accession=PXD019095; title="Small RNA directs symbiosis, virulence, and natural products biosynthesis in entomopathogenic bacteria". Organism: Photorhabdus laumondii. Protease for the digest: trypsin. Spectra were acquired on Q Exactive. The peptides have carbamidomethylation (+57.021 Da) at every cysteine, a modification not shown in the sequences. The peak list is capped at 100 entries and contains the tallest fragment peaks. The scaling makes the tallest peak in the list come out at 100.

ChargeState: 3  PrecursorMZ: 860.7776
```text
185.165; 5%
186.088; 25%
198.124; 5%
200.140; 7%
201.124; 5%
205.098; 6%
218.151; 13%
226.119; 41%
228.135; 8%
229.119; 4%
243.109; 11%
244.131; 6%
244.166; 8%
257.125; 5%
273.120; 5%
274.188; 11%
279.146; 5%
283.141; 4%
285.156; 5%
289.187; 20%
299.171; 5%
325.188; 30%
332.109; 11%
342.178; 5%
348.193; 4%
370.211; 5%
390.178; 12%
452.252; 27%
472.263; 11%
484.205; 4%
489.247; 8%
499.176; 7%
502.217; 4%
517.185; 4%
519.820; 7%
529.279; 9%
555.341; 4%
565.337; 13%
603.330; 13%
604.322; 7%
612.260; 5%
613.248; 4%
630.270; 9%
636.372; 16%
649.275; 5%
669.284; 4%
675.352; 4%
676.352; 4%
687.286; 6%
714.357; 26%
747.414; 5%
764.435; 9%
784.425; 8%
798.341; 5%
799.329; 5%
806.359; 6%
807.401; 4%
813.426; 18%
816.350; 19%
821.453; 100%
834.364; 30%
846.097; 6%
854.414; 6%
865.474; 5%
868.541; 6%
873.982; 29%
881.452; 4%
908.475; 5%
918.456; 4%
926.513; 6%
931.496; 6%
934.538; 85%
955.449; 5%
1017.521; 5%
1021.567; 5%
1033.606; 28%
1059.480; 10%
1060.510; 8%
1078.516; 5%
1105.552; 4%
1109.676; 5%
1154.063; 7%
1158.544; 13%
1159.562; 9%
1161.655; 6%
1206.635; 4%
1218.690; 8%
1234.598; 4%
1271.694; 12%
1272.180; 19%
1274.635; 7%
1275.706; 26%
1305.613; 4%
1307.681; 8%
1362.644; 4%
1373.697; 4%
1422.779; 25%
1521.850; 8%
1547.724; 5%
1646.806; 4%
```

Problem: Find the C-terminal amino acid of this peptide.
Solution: Lysine (K)

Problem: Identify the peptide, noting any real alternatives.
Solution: GQSEDLGFPQVFGGQVIGQALYAAK
Match probability: 99%
Close rivals: none

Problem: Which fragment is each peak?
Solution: 186.088: b(2), 198.124: int PQ-28, 200.140: y(2)-18, 201.124: y(2)-17, 205.098: int GF, 218.151: y(2), 226.119: int PQ, 228.135: int QV, 229.119: int DL, 243.109: int GGQ, 257.125: int GQA, 273.120: b(3), 285.156: int GQV, 289.187: y(3), 299.171: int IGQ, 325.188: int PQV, 332.109: int SED, 342.178: int GGQV, 348.193: int ALY, 370.211: int IGQA, 390.178: int FGGQ, 452.252: y(4), 472.263: int FPQV, 499.176: b(5)-18, 517.185: b(5), 529.279: int PQVFG, 565.337: y(5), 612.260: b(6)-18, 613.248: b(6)-17, 630.270: b(6), 636.372: y(6), 669.284: b(7)-18, 764.435: y(7), 806.359: a(8), 816.350: b(8)-18, 821.453: y(8), 834.364: b(8), 865.474: y(17)-17^2, 873.982: y(17)^2, 934.538: y(9), 1033.606: y(10), 1059.480: b(10), 1158.544: b(11), 1159.562: b(11) isotope, 1161.655: y(11), 1218.690: y(12), 1275.706: y(13), 1305.613: b(12), 1362.644: b(13), 1422.779: y(14), 1521.850: y(15), 1547.724: b(15)

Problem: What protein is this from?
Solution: Acyl-CoA thioesterase 2 (tesB, A0A6L9JNU8), residues 24 to 48.

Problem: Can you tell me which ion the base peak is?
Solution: The peak at m/z 821.453 is assigned to y(8), which represents the last 8 residues (GQALYAAK), charge 1+.

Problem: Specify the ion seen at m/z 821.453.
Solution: What appears at m/z 821.453 is y(8), namely the last 8 residues (GQALYAAK), charge 1+.